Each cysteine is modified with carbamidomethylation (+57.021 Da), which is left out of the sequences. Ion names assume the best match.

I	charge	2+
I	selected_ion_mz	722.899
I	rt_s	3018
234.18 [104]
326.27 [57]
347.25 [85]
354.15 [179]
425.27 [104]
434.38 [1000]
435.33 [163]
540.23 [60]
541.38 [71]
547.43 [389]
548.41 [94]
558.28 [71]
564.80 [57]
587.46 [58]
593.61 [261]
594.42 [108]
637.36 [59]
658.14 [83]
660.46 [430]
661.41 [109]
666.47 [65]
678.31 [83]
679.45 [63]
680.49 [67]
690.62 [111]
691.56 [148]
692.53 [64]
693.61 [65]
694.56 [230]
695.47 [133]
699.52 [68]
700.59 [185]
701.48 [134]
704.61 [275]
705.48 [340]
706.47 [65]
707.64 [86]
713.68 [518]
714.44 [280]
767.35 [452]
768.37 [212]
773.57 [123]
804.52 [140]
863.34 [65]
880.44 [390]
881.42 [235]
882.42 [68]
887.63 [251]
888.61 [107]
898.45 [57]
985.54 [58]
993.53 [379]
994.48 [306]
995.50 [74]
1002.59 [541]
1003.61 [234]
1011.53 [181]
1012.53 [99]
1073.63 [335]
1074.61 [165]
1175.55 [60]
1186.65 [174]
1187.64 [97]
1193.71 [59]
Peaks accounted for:
y2: 234.18
y3: 347.25
b3-H2O: 354.15
b4-H2O: 425.27
y4: 434.38
y4 iso1: 435.33
b5-H2O: 540.23
y5: 547.43
y5 iso1: 548.41
b5: 558.28
y6: 660.46
y6 iso1: 661.41
precursor-H2O++: 713.68
b7-H2O: 767.35
y7: 773.57
b8-H2O: 880.44
y8: 887.63
y8 iso1: 888.61
b8: 898.45
y9-NH3: 985.54
b9-H2O: 993.53
b9-H2O iso1: 994.48
y9: 1002.59
y9 iso1: 1003.61
b9: 1011.53
b9 iso1: 1012.53
y10: 1073.63
y10 iso1: 1074.61
y11: 1186.65
y11 iso1: 1187.64
b11-H2O: 1193.71
Best hit: EELADNLLISLSK (prob. 99%)
Molecular formula: C63H109N15O23
Share of listed intensity explained: 64%
Bond coverage: 10 of 12
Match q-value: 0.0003
Specificity: one end was not made by the enzyme
Residues the ladder does not order: S12-K13

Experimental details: Sample details: run type: standard; material: synthetic tryptic peptide pool. Which instrument and fragmentation? Orbitrap Fusion ETD and CID. The fragment scans are low resolution (about ±0.5 m/z). The peptides are synthetic standards.